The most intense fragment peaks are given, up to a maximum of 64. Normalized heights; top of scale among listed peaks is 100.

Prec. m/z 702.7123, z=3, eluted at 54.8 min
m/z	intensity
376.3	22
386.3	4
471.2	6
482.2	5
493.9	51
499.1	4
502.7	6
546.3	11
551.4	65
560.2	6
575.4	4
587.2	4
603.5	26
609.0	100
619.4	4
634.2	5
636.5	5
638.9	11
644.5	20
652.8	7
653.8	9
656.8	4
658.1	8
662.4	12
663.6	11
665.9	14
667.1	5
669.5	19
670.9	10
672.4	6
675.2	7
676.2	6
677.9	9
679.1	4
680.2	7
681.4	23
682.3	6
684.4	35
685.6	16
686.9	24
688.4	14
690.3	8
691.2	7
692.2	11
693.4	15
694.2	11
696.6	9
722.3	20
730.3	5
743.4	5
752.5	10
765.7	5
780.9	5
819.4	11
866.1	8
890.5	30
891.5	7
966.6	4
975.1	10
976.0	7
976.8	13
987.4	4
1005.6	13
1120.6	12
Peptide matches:
1. [TMT6plex]-RLPQFDDDADTGK[Acetyl]K[TMT6plex] (confidence 99%)
Modified residues: a TMT 6/10/11-plex tag on the N-terminus, acetylation on K13 and a TMT 6/10/11-plex tag on K14
Mass error: -0.4 ppm
Bonds covered: 8 of 13
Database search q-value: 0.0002
Species: Homo sapiens
Measured neutral mass: 2105.115 Da
Fragment assignments:
376.3: y1
386.3: b1
493.9: b6²⁺
546.3: y2
551.4: b7²⁺
603.5: y3
609.0: b8²⁺
644.5: b9²⁺
743.4: b11-H2O²⁺
752.5: b11²⁺
780.9: b12²⁺
819.4: y5
866.1: b13²⁺
890.5: y6
891.5: y6 isotope
1005.6: y7
1120.6: y8

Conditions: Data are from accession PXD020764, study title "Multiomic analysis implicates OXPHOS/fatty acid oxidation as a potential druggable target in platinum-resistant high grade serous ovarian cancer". Organism(s): Homo sapiens. Enzyme used for proteolysis: trypsin. Precursors were fragmented using CID; instrument: Orbitrap Fusion. Expect fragment mass errors of up to 0.5 m/z.